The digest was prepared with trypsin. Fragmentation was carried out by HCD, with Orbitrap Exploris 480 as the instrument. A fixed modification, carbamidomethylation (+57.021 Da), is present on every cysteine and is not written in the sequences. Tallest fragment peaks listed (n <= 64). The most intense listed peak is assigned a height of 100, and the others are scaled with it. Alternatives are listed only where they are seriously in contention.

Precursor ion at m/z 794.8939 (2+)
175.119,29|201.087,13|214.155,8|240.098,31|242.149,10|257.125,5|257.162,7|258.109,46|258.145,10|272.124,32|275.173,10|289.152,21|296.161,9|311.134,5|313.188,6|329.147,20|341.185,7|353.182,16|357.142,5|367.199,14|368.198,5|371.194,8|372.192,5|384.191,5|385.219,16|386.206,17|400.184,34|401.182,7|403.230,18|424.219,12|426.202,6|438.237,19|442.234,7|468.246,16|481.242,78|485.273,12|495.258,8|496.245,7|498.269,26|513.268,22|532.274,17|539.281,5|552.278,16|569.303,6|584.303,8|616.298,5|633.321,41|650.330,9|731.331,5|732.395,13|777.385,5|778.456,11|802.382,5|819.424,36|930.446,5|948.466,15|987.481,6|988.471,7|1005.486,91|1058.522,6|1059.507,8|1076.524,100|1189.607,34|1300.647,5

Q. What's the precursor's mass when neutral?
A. Take the m/z, subtract 1.00728, multiply what remains by 2, and you get 1587.773 Da.

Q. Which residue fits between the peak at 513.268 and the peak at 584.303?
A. The spacing of 71.035 matches alanine (A), whose residue mass is 71.037.

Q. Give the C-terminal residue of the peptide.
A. K (lysine).

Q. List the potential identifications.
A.
1. AAEQLAGESVTEQQK (confidence 99%)

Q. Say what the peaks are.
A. 1076.524 (y(10)), 1005.486 (y(9)), 258.109 (internal EQ), 633.321 (y(5)), 819.424 (y(7)), 400.184 (b(4)), 1189.607 (y(11)), 272.124 (b(3)), 240.098 (internal EQ-H2O), 513.268 (b(5)), 329.147 (internal AEQ), 403.230 (y(3)), 532.274 (y(4)), 386.206 (y(3)-NH3), 353.182 (internal EQL-H2O), 385.219 (y(3)-H2O), 948.466 (y(8)), 201.087 (internal AE), 732.395 (y(6)), 485.273 (a(5)), 258.145 (y(2)-NH3), 242.149 (internal QL), 275.173 (y(2)), 650.330 (y(12)-H2O 2+), 584.303 (b(6)), 495.258 (b(5)-H2O), 1059.507 (y(10)-NH3), 371.194 (internal EQL), 214.155 (internal QL-CO), 442.234 (internal AEQL), 496.245 (b(5)-NH3), 257.162 (y(2)-H2O), 313.188 (internal QLA), 1058.522 (y(10)-H2O), 987.481 (y(9)-H2O), 1300.647 (y(12)-NH3), 257.125 (internal QQ), 616.298 (y(5)-NH3), 311.134 (internal AEQ-H2O), 372.192 (a(4))

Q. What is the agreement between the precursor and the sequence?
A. The m/z calculates to 794.8943, so the error is -0.5 ppm.

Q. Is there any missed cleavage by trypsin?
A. No missed cleavages.

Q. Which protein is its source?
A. Uncharacterized protein (101739385, A0A8R2DKW3), residues 213 to 227.

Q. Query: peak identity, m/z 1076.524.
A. The ion y(10) accounts for m/z 1076.524: the last 10 residues (AGESVTEQQK), charge 1+.